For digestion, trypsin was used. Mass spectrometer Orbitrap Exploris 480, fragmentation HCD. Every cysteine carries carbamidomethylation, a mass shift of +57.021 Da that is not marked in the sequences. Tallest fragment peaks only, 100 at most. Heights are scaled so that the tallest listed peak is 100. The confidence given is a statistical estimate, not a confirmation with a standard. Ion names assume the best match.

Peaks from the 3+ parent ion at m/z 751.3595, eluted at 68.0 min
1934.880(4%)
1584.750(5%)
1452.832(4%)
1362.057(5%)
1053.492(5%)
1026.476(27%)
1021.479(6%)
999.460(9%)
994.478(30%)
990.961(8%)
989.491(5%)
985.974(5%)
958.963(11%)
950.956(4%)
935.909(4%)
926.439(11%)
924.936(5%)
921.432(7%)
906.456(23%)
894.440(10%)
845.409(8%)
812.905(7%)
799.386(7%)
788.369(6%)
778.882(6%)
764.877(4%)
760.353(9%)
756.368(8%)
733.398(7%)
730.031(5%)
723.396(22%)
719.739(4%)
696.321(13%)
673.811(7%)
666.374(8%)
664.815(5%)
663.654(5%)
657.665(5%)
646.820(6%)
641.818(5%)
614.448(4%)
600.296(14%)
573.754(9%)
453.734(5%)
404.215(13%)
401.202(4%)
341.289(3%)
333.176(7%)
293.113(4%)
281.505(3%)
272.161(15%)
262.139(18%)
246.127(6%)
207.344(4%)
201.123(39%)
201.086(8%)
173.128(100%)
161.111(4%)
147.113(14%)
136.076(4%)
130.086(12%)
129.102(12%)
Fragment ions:
ion	m/z
y1	147.113
y2	262.139
y3	333.176
y4	404.215
y6	696.321
y8	906.456
y8^2	453.734
y9	1053.492
y13^2	788.369
y15^2	926.439
y16^2	990.961
y17^2	1026.476
b2	201.123
b3	272.161
b4	401.202
b10^2	600.296
b11^2	673.811
b13^2	778.882
b15^2	924.936
y1-H2O	129.102
y1-NH3	130.086
y9-CH4SO	989.491
y13-CH4SO^2	756.368
y15-CH4SO^2	894.440
y16-CH4SO^2	958.963
y17-CH4SO^2	994.478
b11-H2O^2	664.815
a2	173.128
parent-CH4SO^3	730.031
internal AE	201.086
internal EY	293.113
imm(Y)	136.076
Best match: SLAEYIRHNDM(ox)PIYEAADK
Est. probability: 99%
Formula: C98H150N26O33S
Calculated mass: 2251.0579 Da
Mass error: -0.6 ppm
Bonds covered: 11 of 18
Precursor neutral mass: 2251.057 Da
Termini: one end was not made by the enzyme
Stretches of unproven order: S1-L2, Y5-I6, R7-D10, P12-I13, Y14-E15